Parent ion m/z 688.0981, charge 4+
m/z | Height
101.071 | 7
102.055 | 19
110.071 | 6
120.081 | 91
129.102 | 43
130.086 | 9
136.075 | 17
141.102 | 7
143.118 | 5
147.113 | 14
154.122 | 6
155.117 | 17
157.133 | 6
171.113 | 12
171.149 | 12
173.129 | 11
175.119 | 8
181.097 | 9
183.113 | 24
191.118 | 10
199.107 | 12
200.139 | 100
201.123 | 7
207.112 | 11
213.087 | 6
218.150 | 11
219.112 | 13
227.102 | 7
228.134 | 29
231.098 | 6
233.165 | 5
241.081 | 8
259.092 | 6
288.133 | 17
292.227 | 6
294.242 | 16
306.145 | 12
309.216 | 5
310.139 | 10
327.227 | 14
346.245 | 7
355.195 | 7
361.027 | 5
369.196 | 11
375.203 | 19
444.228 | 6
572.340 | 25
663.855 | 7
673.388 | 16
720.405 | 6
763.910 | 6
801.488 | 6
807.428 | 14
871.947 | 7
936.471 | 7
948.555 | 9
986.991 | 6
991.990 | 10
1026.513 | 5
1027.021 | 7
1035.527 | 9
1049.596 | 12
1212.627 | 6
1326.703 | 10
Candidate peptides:
  NLFASFPTEESSINYTFKTPEKAK (0.99)
Modifications: none | Elemental formula: C126H189N29O40 | Theoretical neutral mass: 2748.3647 Da | Mass error: -0.5 ppm | Intensity explained: 75% | Backbone bonds with an ion: 18 of 23 | Taxon: Homo sapiens | Precursor neutral mass: 2748.363 Da | Order not shown by the fragments: N1-L2, A4-F6, N14-Y15, P20-E21
Fragment matches: 102.055 [immonium E], 120.081 [immonium F], 129.102 [y1-H2O], 130.086 [y1-NH3], 136.075 [immonium Y], 147.113 [y1], 171.113 [internal PT-CO], 181.097 [internal PT-H2O], 191.118 [internal FA-CO], 199.107 [internal PT], 200.139 [a2], 201.123 [y2-NH3], 213.087 [internal TE-H2O], 218.150 [y2], 219.112 [internal FA], 227.102 [internal PE], 228.134 [b2], 231.098 [internal TE], 241.081 [internal EE-H2O], 259.092 [internal EE], 288.133 [internal FAS-H2O], 306.145 [internal FAS], 346.245 [y3], 355.195 [internal PEK], 375.203 [b3], 572.340 [y5], 663.855 [y11^2], 673.388 [y6], 720.405 [y12^2], 763.910 [y13^2], 801.488 [y7], 807.428 [y14^2], 871.947 [y15^2], 936.471 [y16^2], 948.555 [y8], 986.991 [y17^2], 1026.513 [y18-H2O^2], 1027.021 [y18-NH3^2], 1035.527 [y18^2], 1049.596 [y9], 1326.703 [y11]

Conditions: The sample is from Homo sapiens. Experimental condition: material: peripheral blood mononuclear cells; treatment: untreated control; extract: nuclear proteins; method: Q Exactive LC-MS/MS. Proteins were digested with trypsin. Fragmentation type: HCD.